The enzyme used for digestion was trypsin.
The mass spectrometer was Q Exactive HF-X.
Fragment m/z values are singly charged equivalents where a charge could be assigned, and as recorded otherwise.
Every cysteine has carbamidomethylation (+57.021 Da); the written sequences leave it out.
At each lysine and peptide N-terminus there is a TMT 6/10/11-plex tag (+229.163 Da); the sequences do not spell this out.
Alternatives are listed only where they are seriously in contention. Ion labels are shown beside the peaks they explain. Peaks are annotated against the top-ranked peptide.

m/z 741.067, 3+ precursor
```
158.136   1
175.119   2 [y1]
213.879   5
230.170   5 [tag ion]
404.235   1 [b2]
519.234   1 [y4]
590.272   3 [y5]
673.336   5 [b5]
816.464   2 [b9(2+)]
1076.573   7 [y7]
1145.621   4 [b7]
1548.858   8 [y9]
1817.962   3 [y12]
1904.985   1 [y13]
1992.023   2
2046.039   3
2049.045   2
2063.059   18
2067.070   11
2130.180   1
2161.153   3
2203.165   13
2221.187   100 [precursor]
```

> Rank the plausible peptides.
SSPGN[Deamidated]KDKEAPCSR
Reliability: confident

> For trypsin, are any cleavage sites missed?
Missed sites: 2, after K6 and K8.

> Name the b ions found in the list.
b2, b5, b7 and b9.